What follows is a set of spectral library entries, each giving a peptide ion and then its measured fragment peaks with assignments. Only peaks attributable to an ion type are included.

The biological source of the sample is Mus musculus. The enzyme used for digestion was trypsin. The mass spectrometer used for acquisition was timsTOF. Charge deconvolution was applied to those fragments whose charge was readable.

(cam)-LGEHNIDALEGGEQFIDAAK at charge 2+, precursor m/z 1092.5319
200.140 8 a2
218.150 29 y2
228.134 14 b2
244.093 7 EGG internal
252.109 13 HN internal
289.187 62 y3
324.129 7 GEH internal
357.175 14 b3
372.150 10 GGEQ internal
376.186 8 FID internal
404.214 76 y4
466.240 21 a4
480.220 7 HNID internal
494.236 56 b4
517.298 30 y5
580.283 18 a5
608.277 100 b5
664.364 29 y6
693.366 19 a6
721.362 73 b6
792.429 12 y7
819.367 9 b7-17
836.389 79 b7
890.400 7 b8-17
907.426 68 b8
978.496 8 y9
992.511 7 a9
1002.492 10 b9-18
1020.509 60 b9
1035.509 68 y10
1083.531 11 precursor-18(2+)
1132.526 7 b10-17
1149.552 72 b10
1164.550 57 y11
1206.572 14 b11
1263.601 20 b12
1277.640 40 y12
1348.675 63 y13
1392.639 49 b13
1463.701 91 y14
1520.700 56 b14
1576.790 34 y15
1667.770 45 b15
1690.825 48 y16
1780.847 16 b16
1827.884 40 y17
1895.882 26 b17
1956.940 9 y18
2013.942 15 y19
Confidence in the match: good